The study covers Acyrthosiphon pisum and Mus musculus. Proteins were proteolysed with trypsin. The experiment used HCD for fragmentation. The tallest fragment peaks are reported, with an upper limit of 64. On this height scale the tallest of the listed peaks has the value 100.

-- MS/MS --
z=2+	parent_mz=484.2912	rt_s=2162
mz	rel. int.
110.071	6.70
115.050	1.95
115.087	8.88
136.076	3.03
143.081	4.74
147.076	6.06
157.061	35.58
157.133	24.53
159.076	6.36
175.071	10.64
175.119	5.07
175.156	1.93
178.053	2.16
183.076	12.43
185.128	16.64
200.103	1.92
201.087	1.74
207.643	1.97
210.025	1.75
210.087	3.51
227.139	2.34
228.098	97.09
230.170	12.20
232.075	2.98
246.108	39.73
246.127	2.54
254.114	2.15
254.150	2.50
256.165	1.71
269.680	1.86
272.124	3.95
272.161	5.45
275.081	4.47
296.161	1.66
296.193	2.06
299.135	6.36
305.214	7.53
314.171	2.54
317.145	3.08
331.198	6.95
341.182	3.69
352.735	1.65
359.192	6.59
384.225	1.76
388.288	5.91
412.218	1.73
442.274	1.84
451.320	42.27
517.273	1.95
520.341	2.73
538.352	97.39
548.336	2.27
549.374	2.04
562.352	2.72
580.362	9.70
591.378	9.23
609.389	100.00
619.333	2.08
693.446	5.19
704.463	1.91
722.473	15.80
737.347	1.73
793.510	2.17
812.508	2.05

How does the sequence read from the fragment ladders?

With m/z 484.2912 and charge 2+, the precursor has a neutral mass of 966.568 Da.

y series, C-terminal end first, starting from the mass of water plus a proton (19.018):
y1 451.320: +432.302 = K(+304.21)
y2 538.352: +87.032 = S
y3 609.389: +71.037 = A
y4 722.473: +113.084 = L/I
y5 793.510: +71.037 = A
Step from the final y ion to the whole peptide (MH+): 174.07 = maybe S + S

b series, reading in from the N-terminus, initial value a proton (1.007):
b2 175.071: +174.064 = maybe S + S
b3 246.108: +71.037 = A
b4 359.192: +113.084 = L/I
Difference between MH+ less water and the last b ion: 590.37 = a stretch that the mass alone does not identify

Combined: <gap 174.064>ALASK(tmtpro). These steps give only the mass of each gap. L is written for L/I.

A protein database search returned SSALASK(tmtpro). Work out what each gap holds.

The gap of 174.064 is SS, calculated 174.064.
Its calculated mass is 966.567 Da, and the precursor gives 966.568.

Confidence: 0.98
Assignments:
m/z 147.08: a2
m/z 157.06: b2-H2O
m/z 157.13: AL-CO internal
m/z 159.08: SA internal
m/z 175.07: b2
m/z 185.13: AL internal
m/z 228.10: b3-H2O
m/z 246.11: b3
m/z 254.15: SAL-H2O internal
m/z 256.17: ALA internal
m/z 272.16: SAL internal
m/z 305.21: whole tag
m/z 331.20: a4
m/z 341.18: b4-H2O
m/z 352.74: y4-H2O++
m/z 359.19: b4
m/z 412.22: b5-H2O
m/z 451.32: y1
m/z 520.34: y2-H2O
m/z 538.35: y2
m/z 591.38: y3-H2O
m/z 609.39: y3
m/z 704.46: y4-H2O
m/z 722.47: y4
m/z 793.51: y5